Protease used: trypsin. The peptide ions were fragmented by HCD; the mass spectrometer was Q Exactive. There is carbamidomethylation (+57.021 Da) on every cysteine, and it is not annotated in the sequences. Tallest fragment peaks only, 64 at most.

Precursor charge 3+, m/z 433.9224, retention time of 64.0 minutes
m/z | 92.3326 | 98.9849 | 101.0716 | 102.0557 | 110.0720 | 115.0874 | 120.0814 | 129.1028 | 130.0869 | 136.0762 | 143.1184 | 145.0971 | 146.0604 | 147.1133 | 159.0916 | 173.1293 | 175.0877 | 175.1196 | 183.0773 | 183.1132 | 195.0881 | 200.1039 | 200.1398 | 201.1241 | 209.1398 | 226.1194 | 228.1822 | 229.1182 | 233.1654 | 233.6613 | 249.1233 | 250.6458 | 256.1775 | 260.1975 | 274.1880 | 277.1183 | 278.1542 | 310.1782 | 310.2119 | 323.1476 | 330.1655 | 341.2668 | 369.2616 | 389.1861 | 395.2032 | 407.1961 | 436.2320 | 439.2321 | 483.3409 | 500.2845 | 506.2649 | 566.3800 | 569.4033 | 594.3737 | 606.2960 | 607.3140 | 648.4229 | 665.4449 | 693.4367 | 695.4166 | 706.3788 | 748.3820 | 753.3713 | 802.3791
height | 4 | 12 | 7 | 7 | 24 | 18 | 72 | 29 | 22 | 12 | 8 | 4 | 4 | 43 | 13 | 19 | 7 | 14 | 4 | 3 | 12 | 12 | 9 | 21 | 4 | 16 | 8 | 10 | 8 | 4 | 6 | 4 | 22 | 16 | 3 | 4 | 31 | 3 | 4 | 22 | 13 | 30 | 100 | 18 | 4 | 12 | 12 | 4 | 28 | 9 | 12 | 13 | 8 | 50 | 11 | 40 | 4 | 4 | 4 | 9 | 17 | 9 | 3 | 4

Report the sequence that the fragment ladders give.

In neutral form, the 3+ precursor at m/z 433.9224 has a mass of 1298.745 Da.

The y series is read from the C-terminus and starts from water plus a proton (19.018):
y1 147.1133: +128.0955 = K
y2 278.1542: +131.0409 = M
y3 407.1961: +129.0419 = E
y4 506.2649: +99.0688 = V
y5 607.3140: +101.0491 = T
y6 706.3788: +99.0648 = V
Last y -> MH+ (whole peptide): 593.37 = a gap that this step does not resolve

Series: b; read from: N-terminus; start: a proton (1.007):
b2 256.1775: +255.1702 = a mass that would fit R + V
b3 369.2616: +113.0841 = L/I
b5 594.3737: +225.1121 = a mass that would fit P + Q
b6 693.4367: +99.0630 = V

Combined: [255.1702]L[225.1121]VTVEMK. These steps give only the mass of each gap. I and L are not distinguished.

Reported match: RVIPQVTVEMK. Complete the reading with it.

The gap of 255.1702 is RV, calculated 255.170.
The gap of 225.1121 is PQ, calculated 225.111.
Its calculated mass is 1298.738 Da, and the precursor gives 1298.745.

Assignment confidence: 99%
Interpreted peaks:
147.1133,y1
278.1542,y2
407.1961,y3
506.2649,y4
607.3140,y5
706.3788,y6
256.1775,b2
369.2616,b3
233.6613,b4^2
594.3737,b5
693.4367,b6
129.1028,y1-H2O
130.0869,y1-NH3
389.1861,y3-H2O
228.1822,a2
341.2668,a3
566.3800,a5
665.4449,a6
173.1293,internal-VT-CO
183.1132,internal-VT-H2O
201.1241,internal-VT
226.1194,internal-PQ
229.1182,internal-VE
310.2119,internal-VIP
330.1655,internal-TVE
101.0716,immonium Q
102.0557,immonium E